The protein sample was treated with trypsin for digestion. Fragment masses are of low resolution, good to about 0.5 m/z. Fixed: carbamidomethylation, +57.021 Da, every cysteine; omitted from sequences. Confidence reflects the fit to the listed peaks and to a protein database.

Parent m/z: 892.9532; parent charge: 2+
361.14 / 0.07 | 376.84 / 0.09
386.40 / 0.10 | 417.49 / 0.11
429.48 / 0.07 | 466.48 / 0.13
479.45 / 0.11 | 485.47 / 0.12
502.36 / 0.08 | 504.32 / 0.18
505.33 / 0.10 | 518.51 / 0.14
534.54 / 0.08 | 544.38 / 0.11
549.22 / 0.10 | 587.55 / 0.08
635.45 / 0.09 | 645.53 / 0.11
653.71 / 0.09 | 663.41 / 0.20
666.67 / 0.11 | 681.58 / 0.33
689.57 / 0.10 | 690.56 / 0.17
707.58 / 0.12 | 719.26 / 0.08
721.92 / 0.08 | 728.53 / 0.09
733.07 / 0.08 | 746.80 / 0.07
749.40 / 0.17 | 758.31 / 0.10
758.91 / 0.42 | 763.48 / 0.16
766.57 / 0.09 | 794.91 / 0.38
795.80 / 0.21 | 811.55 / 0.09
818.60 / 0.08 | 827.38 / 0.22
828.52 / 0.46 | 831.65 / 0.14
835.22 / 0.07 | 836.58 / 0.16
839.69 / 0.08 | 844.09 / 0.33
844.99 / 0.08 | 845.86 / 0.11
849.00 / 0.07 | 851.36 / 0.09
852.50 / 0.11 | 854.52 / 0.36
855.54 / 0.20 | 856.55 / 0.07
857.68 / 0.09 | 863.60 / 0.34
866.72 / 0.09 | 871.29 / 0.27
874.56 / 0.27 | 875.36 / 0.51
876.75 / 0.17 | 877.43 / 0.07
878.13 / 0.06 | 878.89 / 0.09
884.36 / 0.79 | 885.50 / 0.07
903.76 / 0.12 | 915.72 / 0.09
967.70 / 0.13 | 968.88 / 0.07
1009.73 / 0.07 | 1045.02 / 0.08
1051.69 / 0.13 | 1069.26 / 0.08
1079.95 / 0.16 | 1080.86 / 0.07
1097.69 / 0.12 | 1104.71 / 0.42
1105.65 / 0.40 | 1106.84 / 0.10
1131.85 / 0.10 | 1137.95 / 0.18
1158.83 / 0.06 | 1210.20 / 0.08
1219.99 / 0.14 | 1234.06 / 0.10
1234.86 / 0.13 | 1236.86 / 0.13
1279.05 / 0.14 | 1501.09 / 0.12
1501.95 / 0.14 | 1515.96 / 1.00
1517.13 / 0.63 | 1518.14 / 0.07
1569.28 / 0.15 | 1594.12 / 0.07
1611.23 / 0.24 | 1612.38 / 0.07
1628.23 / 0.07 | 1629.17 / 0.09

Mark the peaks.
  361.14 y3 +GER
  549.22 y5 +ST
  707.58 y7 +SA
  854.52 y8 +F
  967.70 y9 +L
  1104.71 y10 +H
  1515.96 y14
  681.58 b6
  818.60 b7 +H
  1236.86 b11
  689.57 y7-H2O
  690.56 y7-NH3
  534.54 b5-H2O
  663.41 b6-H2O
  1594.12 b15-NH3
  836.58 y8-H2O or y15²⁺
  884.36 p-H2O²⁺
  855.54 y8 isotope
  968.88 y9 isotope
  1517.13 y14 isotope

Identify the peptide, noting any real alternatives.
IRPGQEHLFSASTGER (near certain)

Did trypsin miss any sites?
There are none.

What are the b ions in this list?
b6, b7 and b11.

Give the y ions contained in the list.
y3, y5, y7, y8, y9, y10 and y14.

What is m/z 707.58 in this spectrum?
The identity of the m/z 707.58 peak is y7: the last 7 residues (SASTGER), charge 1+.